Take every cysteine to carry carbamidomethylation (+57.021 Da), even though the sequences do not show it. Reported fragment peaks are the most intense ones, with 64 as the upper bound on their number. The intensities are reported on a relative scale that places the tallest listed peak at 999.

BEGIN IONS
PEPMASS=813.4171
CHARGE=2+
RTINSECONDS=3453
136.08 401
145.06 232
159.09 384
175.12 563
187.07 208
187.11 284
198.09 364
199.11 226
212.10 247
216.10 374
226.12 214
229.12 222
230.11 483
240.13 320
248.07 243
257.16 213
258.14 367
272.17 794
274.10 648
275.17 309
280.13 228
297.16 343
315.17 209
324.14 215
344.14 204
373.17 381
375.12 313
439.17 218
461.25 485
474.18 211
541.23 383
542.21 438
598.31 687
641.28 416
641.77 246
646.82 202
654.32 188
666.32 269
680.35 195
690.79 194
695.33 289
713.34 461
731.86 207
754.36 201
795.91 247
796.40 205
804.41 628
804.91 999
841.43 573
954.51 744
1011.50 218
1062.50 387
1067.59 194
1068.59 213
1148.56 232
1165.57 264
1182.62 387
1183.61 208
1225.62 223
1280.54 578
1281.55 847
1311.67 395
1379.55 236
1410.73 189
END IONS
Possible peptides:
1. QSVEDILKDHWQK (99%)
PTMs: none
Monoisotopic mass: 1624.8209 Da
Explained intensity: 53%
Residues the ladder does not order: Q1-S2, Q12-K13
Labelled peaks: 275.17: y_2+ | 461.25: y_3+ | 598.31: y_4+ | 713.34: y_5+ | 841.43: y_6+ | 954.51: y_7+ | 1067.59: y_8+ | 1182.62: y_9+ | 1311.67: y_10+ | 1410.73: y_11+ | 216.10: b_2+ | 315.17: b_3+ | 1165.57: b_10+ | 257.16: y_2-H2O+ | 258.14: y_2-NH3+ | 695.33: y_5-H2O+ | 198.09: b_2-H2O+ | 297.16: b_3-H2O+ | 541.23: b_5-H2O+ | 542.21: b_5-NH3+ | 654.32: b_6-H2O+ | 1011.50: b_9-NH3+ | 1148.56: b_10-NH3+ | 731.86: b_12-NH3++ | 804.41: precursor-H2O++ | 804.91: precursor-NH3++ | 187.11: internal SV | 229.12: internal VE | 324.14: internal HW | 344.14: internal VED | 439.17: internal DHW | 159.09: W immonium | 1068.59: y_8+ isotope

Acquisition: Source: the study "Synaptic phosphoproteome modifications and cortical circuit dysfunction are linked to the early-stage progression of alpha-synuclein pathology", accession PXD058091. Sampled organism(s): Mus musculus. Recorded for this sample: strain: C57; material: sensorimotor cortex homogenate; treatment: alpha-synuclein preformed fibrils; time: 3 months post-injection; extract: phosphopeptide enrichment (PolyMAC). The digest was prepared with trypsin. For these measurements the instrument was Orbitrap Fusion Lumos and fragmentation was done by HCD.